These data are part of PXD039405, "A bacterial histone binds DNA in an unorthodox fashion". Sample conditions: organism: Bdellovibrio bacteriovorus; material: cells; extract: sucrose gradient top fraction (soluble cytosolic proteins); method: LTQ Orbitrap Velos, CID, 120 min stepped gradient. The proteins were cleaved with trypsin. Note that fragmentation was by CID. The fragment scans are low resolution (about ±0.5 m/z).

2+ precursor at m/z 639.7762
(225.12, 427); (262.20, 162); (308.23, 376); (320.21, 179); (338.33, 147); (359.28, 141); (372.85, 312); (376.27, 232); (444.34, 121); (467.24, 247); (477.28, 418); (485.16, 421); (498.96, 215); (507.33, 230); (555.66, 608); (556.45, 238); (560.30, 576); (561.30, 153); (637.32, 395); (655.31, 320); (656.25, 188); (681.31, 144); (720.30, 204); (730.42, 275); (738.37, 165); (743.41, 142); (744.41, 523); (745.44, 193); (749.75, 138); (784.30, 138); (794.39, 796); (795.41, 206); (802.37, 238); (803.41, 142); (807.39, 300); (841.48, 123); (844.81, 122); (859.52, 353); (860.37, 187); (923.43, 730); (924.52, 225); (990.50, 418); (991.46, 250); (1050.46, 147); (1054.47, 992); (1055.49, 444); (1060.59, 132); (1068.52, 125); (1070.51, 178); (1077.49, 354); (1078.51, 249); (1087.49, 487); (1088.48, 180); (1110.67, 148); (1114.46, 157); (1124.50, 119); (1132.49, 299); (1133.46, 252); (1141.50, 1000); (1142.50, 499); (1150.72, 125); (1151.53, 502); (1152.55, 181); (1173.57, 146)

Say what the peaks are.
225.12 b2, 262.20 y2, 376.27 y3, 467.24 b4-H2O, 477.28 y4, 485.16 b4, 637.32 b6-H2O, 655.31 b6, 720.30 y6-NH3, 784.30 b7-H2O, 794.39 y7, 795.41 y7 iso1, 802.37 b7, 803.41 b7 iso1, 923.43 y8, 924.52 y8 iso1, 1054.47 y9, 1055.49 y9 iso1, 1114.46 b10-H2O, 1124.50 y10-NH3, 1132.49 b10, 1133.46 b10 iso1, 1141.50 y10, 1142.50 y10 iso1

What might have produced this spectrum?
HSMEGIM(ox)TNDK
Confidence: 99%

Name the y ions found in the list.
y2, y3, y4, y7, y8, y9 and y10.